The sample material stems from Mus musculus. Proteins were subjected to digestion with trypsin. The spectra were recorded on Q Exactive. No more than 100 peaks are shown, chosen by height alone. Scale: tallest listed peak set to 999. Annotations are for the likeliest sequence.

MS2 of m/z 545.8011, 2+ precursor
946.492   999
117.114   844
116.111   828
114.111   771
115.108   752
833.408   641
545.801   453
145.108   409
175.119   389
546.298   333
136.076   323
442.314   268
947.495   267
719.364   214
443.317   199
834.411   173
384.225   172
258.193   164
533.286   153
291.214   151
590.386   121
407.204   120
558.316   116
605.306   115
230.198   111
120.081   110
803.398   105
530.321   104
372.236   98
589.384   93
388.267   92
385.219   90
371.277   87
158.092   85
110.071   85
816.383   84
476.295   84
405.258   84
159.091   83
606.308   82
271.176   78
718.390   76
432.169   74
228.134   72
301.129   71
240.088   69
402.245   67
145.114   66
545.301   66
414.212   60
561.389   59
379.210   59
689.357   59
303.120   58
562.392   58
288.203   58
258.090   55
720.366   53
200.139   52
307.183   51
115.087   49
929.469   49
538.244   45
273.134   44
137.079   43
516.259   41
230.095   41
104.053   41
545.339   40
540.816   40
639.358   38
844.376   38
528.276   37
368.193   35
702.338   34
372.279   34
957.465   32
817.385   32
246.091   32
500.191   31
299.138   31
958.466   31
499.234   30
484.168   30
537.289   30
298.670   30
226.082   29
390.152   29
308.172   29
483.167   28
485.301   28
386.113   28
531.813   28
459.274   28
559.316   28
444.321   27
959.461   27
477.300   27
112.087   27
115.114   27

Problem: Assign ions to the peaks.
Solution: 175.119 -> y1, 288.203 -> y2, 402.245 -> y3, 533.286 -> y4, 719.364 -> y5, 833.408 -> y6, 258.193 -> b1, 372.236 -> b2, 558.316 -> b3, 689.357 -> b4, 803.398 -> b5, 158.092 -> y1-NH3, 271.176 -> y2-NH3, 385.219 -> y3-NH3, 516.259 -> y4-NH3, 702.338 -> y5-NH3, 816.383 -> y6-NH3, 230.198 -> a1, 530.321 -> a3, 537.289 -> p-NH3^2, 545.801 -> p^2, 432.169 -> internal NWM, 104.053 -> M immonium, 112.087 -> R-NH3 immonium, 159.091 -> W immonium, 145.108 -> cleaved tag, 114.111 -> tag reporter, 115.108 -> tag reporter, 115.114 -> tag reporter, 116.111 -> tag reporter, 117.114 -> tag reporter, 546.298 -> p^2 M+1, 559.316 -> b3 M+1, 720.366 -> y5 M+1, 817.385 -> y6-NH3 M+1, 834.411 -> y6 M+1

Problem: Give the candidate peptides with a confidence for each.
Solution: [+144.1021]-LNWMNLR
Confidence: 99%

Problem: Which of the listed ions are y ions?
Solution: y1, y2, y3, y4, y5 and y6.

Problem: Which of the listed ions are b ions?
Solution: b1, b2, b3, b4 and b5.

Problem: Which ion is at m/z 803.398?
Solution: The peak at m/z 803.398 is b5: the first 5 residues (LNWMN), charge 1+.